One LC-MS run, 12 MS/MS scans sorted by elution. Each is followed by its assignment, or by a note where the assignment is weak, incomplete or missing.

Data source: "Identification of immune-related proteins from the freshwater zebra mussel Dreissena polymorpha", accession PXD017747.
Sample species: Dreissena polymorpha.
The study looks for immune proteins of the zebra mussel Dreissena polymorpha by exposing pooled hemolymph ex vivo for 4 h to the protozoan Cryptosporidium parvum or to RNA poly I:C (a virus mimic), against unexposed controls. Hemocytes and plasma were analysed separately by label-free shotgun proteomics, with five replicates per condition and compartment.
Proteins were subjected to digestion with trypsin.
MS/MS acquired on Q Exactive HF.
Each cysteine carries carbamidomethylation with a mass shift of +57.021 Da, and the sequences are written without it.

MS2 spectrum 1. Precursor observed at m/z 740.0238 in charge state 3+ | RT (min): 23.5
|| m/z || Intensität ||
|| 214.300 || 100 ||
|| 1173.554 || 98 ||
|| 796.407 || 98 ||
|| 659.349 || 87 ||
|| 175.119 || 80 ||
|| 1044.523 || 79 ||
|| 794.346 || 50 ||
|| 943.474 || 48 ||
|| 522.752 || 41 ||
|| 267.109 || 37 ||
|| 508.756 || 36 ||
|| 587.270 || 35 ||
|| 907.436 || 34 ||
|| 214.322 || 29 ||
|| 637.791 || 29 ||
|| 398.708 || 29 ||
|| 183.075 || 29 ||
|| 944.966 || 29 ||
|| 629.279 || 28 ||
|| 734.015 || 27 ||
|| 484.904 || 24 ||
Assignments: 175.119 (y1) | 659.349 (y5) | 796.407 (y6) | 398.708 (y6^2+) | 943.474 (y7) | 1044.523 (y8) | 944.966 (y15^2+) | 794.346 (b7) | 907.436 (b8) | 522.752 (b9^2+) | 1173.554 (b10) | 587.270 (b10^2+) | 637.791 (b11^2+) | 183.075 (b2-17) | 629.279 (b11-17^2+) | 734.015 (parent-17^3+) | 267.109 (internal EH)
Match: AQEHGRDLHETFHNQLER with an M+1 precursor
Reliability: 99%
Alternatives: none in contention

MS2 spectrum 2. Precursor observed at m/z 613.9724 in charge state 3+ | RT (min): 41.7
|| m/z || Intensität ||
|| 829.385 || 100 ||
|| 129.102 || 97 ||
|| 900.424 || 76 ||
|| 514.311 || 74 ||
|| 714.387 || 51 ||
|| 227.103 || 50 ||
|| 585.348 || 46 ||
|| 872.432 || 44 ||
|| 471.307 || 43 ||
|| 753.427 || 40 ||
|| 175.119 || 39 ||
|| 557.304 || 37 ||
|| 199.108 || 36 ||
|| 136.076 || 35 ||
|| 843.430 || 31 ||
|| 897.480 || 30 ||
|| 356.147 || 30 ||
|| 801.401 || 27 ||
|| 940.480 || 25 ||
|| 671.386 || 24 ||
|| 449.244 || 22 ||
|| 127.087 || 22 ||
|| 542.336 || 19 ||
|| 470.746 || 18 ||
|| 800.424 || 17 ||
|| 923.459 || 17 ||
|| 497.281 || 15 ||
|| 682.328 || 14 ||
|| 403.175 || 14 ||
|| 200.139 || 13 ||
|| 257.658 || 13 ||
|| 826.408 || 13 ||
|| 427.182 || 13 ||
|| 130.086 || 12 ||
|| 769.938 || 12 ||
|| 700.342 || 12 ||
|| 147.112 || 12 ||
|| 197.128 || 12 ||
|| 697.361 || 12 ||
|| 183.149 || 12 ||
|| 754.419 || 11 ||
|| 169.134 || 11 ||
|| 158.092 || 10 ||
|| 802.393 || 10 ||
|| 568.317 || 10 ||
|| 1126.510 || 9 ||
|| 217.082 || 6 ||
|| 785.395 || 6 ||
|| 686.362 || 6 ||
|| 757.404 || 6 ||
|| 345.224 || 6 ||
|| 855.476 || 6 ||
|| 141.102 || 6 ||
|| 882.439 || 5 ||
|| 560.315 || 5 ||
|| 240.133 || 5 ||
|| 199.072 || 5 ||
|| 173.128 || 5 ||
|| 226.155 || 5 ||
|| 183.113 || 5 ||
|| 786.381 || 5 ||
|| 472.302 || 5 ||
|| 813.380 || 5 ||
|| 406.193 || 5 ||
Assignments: 175.119 (y1) | 514.311 (y4) | 257.658 (y4^2+) | 585.348 (y5) | 714.387 (y6) | 843.430 (y7) | 940.480 (y8) | 470.746 (y8^2+) | 403.175 (b3) | 700.342 (b6) | 829.385 (b7) | 900.424 (b8) | 1126.510 (b10) | 158.092 (y1-17) | 497.281 (y4-17) | 568.317 (y5-17) | 697.361 (y6-17) | 826.408 (y7-17) | 923.459 (y8-17) | 682.328 (b6-18) | 406.193 (b7-18^2+) | 872.432 (a8) | 199.072 (internal SE-18) | 199.108 (internal PE-28) | 217.082 (internal SE) | 227.103 (internal PE) | 356.147 (internal PEE) | 427.182 (internal EAPE)
Match: DMRPLSEAPEEAPK[Carbamyl]AR
Reliability: 90%
Alternatives: none in contention

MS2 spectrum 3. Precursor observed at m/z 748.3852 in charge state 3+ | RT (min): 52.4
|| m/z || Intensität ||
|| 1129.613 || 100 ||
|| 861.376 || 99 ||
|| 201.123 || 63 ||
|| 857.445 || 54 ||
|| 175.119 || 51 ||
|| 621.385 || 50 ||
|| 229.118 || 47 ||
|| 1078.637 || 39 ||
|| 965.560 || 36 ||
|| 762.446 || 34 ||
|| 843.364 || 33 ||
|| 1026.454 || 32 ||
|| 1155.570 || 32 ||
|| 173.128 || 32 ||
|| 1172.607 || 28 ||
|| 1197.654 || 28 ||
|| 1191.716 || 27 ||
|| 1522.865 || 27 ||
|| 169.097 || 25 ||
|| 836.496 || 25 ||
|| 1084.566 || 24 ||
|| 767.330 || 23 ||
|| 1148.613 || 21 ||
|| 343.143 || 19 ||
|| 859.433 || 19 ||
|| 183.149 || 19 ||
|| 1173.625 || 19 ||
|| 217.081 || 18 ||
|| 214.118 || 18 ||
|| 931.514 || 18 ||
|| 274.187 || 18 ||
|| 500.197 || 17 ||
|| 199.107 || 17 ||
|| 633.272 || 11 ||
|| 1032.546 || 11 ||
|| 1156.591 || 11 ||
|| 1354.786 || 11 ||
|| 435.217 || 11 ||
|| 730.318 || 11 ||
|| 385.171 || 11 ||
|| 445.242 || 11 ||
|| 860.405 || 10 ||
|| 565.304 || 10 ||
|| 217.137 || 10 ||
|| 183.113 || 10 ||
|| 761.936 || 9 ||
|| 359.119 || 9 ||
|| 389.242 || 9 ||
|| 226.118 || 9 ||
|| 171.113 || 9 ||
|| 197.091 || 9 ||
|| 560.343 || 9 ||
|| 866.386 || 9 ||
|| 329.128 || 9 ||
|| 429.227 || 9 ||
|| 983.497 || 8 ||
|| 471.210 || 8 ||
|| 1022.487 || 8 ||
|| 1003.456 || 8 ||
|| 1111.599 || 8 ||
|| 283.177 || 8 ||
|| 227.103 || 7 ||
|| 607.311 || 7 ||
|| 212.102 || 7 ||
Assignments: 175.119 (y1) | 621.385 (y5) | 836.496 (y7) | 965.560 (y8) | 1078.637 (y9) | 1191.716 (y10) | 1354.786 (y11) | 1522.865 (y13) | 761.936 (y13^2+) | 201.123 (b2) | 183.113 (b2-18) | 173.128 (a2) | 329.128 (internal CPA) | 359.119 (internal DNE) | 445.242 (internal PAYL)
Match: VTDNECPAYLLESKPVLHR with an M+2 precursor
Reliability: 98%
Alternatives: none in contention

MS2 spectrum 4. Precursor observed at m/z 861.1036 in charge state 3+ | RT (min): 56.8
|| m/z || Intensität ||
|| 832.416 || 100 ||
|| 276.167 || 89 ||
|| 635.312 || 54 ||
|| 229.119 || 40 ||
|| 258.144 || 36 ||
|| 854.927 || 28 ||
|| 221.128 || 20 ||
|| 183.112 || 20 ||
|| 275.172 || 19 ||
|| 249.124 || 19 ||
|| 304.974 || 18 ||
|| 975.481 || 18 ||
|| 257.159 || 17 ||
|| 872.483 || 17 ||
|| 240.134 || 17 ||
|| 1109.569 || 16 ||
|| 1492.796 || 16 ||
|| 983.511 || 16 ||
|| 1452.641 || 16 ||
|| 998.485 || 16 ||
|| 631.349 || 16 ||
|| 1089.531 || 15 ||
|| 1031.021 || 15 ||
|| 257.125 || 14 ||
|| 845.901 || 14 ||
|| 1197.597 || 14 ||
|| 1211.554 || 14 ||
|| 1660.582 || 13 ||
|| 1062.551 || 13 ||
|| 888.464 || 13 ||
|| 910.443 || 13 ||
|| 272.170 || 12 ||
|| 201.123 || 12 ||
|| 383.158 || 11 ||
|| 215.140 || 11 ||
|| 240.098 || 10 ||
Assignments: 275.172 (y2) | 631.349 (y5) | 872.483 (y7) | 229.119 (b2) | 1452.641 (b12) | 854.927 (b14^2+) | 975.481 (b16^2+) | 1089.531 (b18^2+) | 257.159 (y2-18) | 258.144 (y2-17) | 983.511 (y8-17) | 845.901 (b14-18^2+) | 201.123 (a2)
Match: LDEEEETRHALEKQIQDLQQK with an M+1 precursor
Reliability: 90%
Alternatives: none in contention

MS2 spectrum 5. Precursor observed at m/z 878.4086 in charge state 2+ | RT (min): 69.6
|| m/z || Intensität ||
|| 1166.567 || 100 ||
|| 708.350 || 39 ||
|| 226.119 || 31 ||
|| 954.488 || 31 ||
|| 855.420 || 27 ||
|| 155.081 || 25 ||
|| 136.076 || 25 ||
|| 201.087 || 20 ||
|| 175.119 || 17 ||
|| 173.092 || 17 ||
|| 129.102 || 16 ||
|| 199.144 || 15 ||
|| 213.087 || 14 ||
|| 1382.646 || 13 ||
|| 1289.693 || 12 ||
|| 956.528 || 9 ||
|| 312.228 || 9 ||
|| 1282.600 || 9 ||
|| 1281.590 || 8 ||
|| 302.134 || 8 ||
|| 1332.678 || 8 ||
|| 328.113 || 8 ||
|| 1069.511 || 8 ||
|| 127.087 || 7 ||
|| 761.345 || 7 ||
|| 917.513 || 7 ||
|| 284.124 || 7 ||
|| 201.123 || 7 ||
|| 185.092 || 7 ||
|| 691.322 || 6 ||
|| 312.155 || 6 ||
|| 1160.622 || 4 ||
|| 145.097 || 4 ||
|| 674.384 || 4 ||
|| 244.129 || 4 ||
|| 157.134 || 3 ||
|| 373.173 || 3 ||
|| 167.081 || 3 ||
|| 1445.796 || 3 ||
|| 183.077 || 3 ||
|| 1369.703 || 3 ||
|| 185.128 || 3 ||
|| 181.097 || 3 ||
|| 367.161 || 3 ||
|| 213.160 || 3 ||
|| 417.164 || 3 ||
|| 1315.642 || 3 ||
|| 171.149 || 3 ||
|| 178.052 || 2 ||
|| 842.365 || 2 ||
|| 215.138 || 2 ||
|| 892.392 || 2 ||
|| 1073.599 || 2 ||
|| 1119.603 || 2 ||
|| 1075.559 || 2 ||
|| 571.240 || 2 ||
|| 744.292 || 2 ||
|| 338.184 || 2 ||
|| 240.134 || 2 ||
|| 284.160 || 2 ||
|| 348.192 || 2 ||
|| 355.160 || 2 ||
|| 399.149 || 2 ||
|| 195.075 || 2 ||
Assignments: 175.119 (y1) | 338.184 (y2) | 708.350 (y5) | 855.420 (y6) | 954.488 (y7) | 1069.511 (y8) | 1166.567 (y9) | 1281.590 (y10) | 1382.646 (y11) | 173.092 (b2) | 244.129 (b3) | 373.173 (b4) | 691.322 (y5-17) | 155.081 (b2-18) | 226.119 (b3-18) | 355.160 (b4-18) | 571.240 (b6-18) | 145.097 (a2) | 183.077 (internal AE-18) | 185.092 (internal DP-28) | 201.087 (internal AE) | 213.087 (internal DP) | 284.124 (internal TAE-18) | 302.134 (internal TAE) | 312.155 (internal PDV) | 328.113 (internal DPD) | 417.164 (internal AETD) | 136.076 (immonium Y) | 1282.600 (y10 iso1)
Match: ATAETDPDVFPCLYR with an M+1 precursor
Reliability: 99%
Alternatives: none in contention

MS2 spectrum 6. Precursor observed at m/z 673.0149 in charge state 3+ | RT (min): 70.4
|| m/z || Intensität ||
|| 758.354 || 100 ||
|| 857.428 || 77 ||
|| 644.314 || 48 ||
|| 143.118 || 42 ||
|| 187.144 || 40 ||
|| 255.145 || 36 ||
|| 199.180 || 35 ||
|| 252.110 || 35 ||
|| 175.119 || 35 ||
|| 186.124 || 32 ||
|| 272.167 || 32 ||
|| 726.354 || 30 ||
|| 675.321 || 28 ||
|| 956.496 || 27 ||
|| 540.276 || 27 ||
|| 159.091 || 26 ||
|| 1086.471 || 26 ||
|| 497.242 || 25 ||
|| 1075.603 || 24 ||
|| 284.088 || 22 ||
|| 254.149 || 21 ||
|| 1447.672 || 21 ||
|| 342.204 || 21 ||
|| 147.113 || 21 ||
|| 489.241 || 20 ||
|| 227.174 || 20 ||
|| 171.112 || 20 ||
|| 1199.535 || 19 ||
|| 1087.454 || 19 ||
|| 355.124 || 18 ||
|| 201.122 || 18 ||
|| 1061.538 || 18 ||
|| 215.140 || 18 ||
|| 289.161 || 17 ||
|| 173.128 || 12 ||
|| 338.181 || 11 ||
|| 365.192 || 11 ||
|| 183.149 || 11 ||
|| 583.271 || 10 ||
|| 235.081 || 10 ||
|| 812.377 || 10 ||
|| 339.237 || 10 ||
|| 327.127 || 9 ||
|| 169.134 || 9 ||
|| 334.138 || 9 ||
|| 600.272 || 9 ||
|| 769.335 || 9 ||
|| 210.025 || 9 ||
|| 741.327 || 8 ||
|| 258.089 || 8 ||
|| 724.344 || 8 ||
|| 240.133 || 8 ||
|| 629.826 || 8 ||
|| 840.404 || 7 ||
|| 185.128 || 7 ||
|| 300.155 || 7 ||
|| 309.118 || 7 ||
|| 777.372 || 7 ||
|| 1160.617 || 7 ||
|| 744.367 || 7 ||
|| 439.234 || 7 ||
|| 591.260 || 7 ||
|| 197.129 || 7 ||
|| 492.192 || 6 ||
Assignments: 175.119 (y1) | 272.167 (y2) | 497.242 (y5) | 644.314 (y6) | 758.354 (y7) | 857.428 (y8) | 956.496 (y9) | 1447.672 (y13) | 724.344 (y13^2+) | 171.112 (b2) | 1061.538 (b10) | 1160.617 (b11) | 255.145 (y2-17) | 741.327 (y7-17) | 840.404 (y8-17) | 254.149 (b3-18) | 143.118 (a2) | 186.124 (internal GK) | 187.144 (internal LT-28) | 197.129 (internal LT-18) | 215.140 (internal LT) | 258.089 (internal PC) | 492.192 (internal PCSF) | 591.260 (internal PCSFV)
Match: GLTIGKPCSFVVNFN[Ammonia-loss]GAPR
Reliability: 65%
Alternatives: none in contention

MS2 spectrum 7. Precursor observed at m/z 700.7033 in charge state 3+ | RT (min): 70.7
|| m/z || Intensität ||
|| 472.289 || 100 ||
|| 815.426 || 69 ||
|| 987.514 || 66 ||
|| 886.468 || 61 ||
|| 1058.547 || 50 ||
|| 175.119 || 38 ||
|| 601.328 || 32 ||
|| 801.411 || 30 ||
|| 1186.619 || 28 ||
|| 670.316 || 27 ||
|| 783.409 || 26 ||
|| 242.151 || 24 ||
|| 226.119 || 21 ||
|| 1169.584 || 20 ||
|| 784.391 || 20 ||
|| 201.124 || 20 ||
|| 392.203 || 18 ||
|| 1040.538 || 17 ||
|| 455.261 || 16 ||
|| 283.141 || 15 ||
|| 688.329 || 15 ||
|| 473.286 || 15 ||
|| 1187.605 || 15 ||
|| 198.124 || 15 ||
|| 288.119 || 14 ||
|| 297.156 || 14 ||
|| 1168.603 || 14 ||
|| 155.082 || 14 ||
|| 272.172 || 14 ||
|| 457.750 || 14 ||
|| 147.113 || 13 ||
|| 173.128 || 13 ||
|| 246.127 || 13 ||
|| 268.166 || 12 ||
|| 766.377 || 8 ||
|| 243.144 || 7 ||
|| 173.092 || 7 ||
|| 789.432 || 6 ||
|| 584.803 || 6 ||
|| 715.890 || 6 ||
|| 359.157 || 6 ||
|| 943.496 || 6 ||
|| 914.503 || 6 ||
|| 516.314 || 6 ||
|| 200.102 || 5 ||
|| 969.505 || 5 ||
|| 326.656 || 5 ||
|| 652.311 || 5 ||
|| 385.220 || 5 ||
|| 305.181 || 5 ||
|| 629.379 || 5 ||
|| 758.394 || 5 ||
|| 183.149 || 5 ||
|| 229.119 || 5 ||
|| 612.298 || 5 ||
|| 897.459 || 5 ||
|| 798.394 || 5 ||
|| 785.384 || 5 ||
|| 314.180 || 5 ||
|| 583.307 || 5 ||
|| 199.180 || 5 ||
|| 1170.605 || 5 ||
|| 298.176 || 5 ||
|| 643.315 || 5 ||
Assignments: 175.119 (y1) | 472.289 (y4) | 601.328 (y5) | 815.426 (y7) | 886.468 (y8) | 987.514 (y9) | 1058.547 (y10) | 1186.619 (y11) | 243.144 (b2) | 314.180 (b3) | 385.220 (b4) | 688.329 (b7) | 801.411 (b8) | 914.503 (b9) | 457.750 (b9^2+) | 455.261 (y4-17) | 798.394 (y7-17) | 969.505 (y9-18) | 1040.538 (y10-18) | 1168.603 (y11-18) | 1169.584 (y11-17) | 584.803 (y11-18^2+) | 226.119 (b2-17) | 297.156 (b3-17) | 670.316 (b7-18) | 783.409 (b8-18) | 784.391 (b8-17) | 392.203 (b8-18^2+) | 897.459 (b9-17) | 155.082 (internal AT-18) | 173.092 (internal AT) | 173.128 (internal SL-28) | 200.102 (internal QA) | 201.124 (internal SL) | 229.119 (internal VE) | 242.151 (internal IQ) | 288.119 (internal ADT) | 298.176 (internal PLS) | 359.157 (internal AADT)
Match: [Carbamyl]-KAAADTSLIQATADVEPLSR
Reliability: 60%
Alternatives: K[Carbamyl]AAADTSLIQATADVEPLSR - 25%
The fragments leave the site open.

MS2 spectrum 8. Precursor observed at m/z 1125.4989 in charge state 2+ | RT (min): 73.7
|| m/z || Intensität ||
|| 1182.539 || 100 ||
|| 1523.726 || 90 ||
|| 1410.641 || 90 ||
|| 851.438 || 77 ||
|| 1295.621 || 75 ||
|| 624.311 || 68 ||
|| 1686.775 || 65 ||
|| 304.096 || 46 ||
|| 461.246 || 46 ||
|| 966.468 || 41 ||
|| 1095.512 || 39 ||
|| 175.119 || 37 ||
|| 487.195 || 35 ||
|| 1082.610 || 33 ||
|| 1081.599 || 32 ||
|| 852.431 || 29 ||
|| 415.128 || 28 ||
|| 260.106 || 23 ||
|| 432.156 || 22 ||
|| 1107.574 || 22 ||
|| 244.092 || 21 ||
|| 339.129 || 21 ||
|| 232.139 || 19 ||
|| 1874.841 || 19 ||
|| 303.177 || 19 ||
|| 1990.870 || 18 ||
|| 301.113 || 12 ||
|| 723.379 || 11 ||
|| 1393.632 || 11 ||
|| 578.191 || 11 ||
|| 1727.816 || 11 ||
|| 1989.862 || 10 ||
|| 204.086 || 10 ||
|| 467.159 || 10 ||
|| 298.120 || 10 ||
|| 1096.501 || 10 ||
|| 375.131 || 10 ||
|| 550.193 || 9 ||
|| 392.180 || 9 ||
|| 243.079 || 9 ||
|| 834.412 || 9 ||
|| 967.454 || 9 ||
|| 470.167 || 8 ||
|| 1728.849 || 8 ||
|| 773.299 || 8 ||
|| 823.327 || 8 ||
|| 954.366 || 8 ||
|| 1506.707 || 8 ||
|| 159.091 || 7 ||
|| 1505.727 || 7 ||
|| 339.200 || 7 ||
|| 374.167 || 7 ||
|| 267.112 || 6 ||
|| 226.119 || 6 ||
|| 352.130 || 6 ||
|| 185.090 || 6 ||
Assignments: 175.119 (y1) | 232.139 (y2) | 303.177 (y3) | 461.246 (y5) | 624.311 (y6) | 723.379 (y7) | 851.438 (y8) | 966.468 (y9) | 1095.512 (y10) | 1182.539 (y11) | 1295.621 (y12) | 1410.641 (y13) | 1523.726 (y14) | 1686.775 (y15) | 1874.841 (y17) | 1989.862 (y18) | 260.106 (b2) | 375.131 (b3) | 432.156 (b4) | 954.366 (b8) | 834.412 (y8-17) | 1393.632 (y13-17) | 1505.727 (y14-18) | 1506.707 (y14-17) | 243.079 (b2-17) | 415.128 (b4-17) | 244.092 (internal QD) | 301.113 (internal QDG) | 304.096 (internal DGM) | 352.130 (internal GMY) | 392.180 (internal YLD) | 467.159 (internal DGMY) | 1990.870 (y18 iso1)
Match: MQDGMYLDLSEDQVYGTAGR with an M+1 precursor
Reliability: 99%
Alternatives: none in contention

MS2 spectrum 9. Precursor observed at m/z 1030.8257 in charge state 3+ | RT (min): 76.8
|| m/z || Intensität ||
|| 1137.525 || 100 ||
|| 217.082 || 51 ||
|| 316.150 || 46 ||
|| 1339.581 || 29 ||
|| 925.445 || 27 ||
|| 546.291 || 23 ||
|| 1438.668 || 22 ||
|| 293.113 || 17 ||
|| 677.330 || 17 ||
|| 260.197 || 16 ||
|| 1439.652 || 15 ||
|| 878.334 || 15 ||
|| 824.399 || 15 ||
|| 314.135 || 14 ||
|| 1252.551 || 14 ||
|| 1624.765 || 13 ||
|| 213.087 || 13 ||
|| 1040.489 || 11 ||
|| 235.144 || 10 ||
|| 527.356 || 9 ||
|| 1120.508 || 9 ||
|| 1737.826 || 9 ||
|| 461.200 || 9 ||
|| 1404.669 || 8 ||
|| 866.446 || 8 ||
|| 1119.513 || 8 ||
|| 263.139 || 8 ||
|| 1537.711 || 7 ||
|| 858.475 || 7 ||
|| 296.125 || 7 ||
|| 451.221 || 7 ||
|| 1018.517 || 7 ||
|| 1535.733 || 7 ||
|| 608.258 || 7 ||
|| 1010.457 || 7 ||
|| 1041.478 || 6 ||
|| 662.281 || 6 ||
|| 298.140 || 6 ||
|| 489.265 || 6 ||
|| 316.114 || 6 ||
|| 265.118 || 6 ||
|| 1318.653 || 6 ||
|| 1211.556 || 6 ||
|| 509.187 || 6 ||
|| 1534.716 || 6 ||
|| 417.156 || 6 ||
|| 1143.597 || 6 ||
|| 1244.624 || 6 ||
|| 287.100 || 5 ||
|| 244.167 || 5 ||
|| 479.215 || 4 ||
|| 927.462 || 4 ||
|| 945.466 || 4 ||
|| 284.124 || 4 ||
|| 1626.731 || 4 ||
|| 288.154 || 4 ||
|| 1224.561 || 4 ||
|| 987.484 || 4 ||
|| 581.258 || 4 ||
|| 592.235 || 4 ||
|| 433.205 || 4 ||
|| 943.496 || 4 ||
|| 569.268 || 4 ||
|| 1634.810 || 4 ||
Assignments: 260.197 (y2) | 489.265 (y4) | 546.291 (y5) | 677.330 (y6) | 824.399 (y7) | 925.445 (y8) | 1137.525 (y10) | 569.268 (y10^2+) | 1252.551 (y11) | 1339.581 (y12) | 1438.668 (y13) | 1537.711 (y14) | 1624.765 (y15) | 1737.826 (y16) | 217.082 (b2) | 316.150 (b3) | 479.215 (b4) | 608.258 (b5) | 1119.513 (y10-18) | 1120.508 (y10-17) | 298.140 (b3-18) | 461.200 (b4-18) | 1534.716 (b14-18) | 288.154 (a3) | 451.221 (a4) | 213.087 (internal DP) | 235.144 (internal VY-28) | 263.139 (internal VY) | 265.118 (internal YE-28) | 287.100 (internal GND) | 293.113 (internal YE) | 296.125 (internal PDT-18) | 314.135 (internal PDT) | 316.114 (internal AED) | 1535.733 (b14-18 iso1)
Match: TDVYETTAEDVKLSVVSDPDTFMGNDIK with an M+1 precursor
Reliability: 99%
Alternatives: none in contention

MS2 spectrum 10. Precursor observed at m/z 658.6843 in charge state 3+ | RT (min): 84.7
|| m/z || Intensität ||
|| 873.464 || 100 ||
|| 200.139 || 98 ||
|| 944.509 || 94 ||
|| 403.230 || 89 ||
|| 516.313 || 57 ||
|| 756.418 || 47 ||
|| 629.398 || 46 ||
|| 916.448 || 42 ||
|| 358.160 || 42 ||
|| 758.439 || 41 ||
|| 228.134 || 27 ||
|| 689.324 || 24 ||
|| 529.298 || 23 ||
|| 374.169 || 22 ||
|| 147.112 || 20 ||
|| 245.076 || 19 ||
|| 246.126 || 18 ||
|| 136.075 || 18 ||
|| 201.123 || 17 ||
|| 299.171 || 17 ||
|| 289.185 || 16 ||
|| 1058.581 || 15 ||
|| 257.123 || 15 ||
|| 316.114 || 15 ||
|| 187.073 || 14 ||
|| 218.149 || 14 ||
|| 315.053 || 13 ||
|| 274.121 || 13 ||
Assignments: 147.112 (y1) | 218.149 (y2) | 289.185 (y3) | 403.230 (y4) | 516.313 (y5) | 629.398 (y6) | 758.439 (y7) | 873.464 (y8) | 944.509 (y9) | 529.298 (y10^2+) | 228.134 (b2) | 756.418 (b7) | 916.448 (b8) | 201.123 (y2-17) | 200.139 (a2) | 187.073 (internal AD) | 245.076 (internal DE) | 246.126 (internal CL-28) | 257.123 (internal NAA) | 274.121 (internal CL) | 299.171 (internal INA) | 316.114 (internal ADE) | 358.160 (internal DEL)
Match: NIKSIAECLADELINAAK with an M+1 precursor
Reliability: 99%
Alternatives: none in contention

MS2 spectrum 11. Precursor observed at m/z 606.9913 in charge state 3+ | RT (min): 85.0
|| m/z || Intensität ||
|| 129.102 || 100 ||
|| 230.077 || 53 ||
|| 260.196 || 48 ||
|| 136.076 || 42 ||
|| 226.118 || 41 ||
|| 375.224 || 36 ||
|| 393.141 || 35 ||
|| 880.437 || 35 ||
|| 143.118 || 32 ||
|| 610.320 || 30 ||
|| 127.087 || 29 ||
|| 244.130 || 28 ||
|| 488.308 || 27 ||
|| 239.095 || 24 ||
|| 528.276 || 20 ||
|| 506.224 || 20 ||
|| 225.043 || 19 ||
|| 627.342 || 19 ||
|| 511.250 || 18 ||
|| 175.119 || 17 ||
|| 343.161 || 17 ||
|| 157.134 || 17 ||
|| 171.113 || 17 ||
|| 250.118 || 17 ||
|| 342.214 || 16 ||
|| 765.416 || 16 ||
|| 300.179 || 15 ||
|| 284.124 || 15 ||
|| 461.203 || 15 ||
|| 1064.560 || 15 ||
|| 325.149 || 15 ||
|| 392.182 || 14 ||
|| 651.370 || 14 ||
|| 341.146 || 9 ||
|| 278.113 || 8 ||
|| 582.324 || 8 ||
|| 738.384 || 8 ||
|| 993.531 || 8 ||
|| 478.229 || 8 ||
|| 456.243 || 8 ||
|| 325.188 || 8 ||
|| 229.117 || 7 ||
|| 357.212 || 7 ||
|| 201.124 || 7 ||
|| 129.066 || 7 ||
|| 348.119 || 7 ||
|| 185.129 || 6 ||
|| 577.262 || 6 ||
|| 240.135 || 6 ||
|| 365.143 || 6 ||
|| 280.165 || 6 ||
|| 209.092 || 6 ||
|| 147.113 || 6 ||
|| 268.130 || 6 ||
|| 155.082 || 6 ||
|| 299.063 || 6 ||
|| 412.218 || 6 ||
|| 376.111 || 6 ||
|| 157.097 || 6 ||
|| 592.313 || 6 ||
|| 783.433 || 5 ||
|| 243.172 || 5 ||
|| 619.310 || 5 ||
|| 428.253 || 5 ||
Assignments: 260.196 (y2) | 375.224 (y3) | 488.308 (y4) | 651.370 (y5) | 765.416 (y6) | 880.437 (y7) | 993.531 (y8) | 1064.560 (y9) | 171.113 (b2) | 342.214 (b3) | 528.276 (b5) | 627.342 (b6) | 243.172 (y2-17) | 357.212 (y3-18) | 325.188 (b3-17) | 511.250 (b5-17) | 610.320 (b6-17) | 738.384 (b7-17) | 143.118 (a2) | 343.161 (internal LDN) | 392.182 (internal YLD) | 393.141 (internal DNY) | 506.224 (internal LDNY) | 136.076 (immonium Y)
Match: GLK[Carbamyl]EGVQALDNYLDKL
Reliability: 90%
Alternatives: none in contention

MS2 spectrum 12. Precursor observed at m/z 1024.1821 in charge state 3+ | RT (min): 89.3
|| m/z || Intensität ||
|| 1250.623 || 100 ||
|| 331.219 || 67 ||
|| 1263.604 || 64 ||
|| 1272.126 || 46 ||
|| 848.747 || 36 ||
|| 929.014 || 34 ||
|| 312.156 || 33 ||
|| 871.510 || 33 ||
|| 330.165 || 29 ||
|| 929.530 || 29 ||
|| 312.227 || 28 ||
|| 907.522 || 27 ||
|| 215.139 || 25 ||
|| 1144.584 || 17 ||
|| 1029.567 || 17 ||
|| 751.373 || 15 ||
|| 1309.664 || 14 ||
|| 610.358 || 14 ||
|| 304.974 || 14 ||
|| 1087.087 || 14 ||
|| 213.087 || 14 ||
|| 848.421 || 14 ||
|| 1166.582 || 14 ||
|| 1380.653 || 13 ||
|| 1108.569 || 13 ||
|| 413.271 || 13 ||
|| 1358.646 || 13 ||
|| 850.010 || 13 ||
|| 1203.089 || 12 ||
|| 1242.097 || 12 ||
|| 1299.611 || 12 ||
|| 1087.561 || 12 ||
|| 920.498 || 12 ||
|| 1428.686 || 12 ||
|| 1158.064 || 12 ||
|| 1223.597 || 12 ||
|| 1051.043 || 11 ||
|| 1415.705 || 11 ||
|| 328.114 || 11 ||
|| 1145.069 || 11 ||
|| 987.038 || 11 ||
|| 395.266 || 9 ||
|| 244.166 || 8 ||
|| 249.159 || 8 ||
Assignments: 331.219 (y2) | 871.510 (y14^2+) | 929.014 (y15^2+) | 1051.043 (y17^2+) | 1108.569 (y18^2+) | 1223.597 (y20^2+) | 1272.126 (y21^2+) | 312.227 (b3) | 413.271 (b4) | 920.498 (y15-17^2+) | 1263.604 (y21-17^2+) | 395.266 (b4-18) | 312.156 (internal LTD-18) | 328.114 (internal DPD) | 330.165 (internal LTD)
Match: VVLTDPDDDEDDLCTILIGLLQK[Carbamyl]DRR
Reliability: 35%
Alternatives: none in contention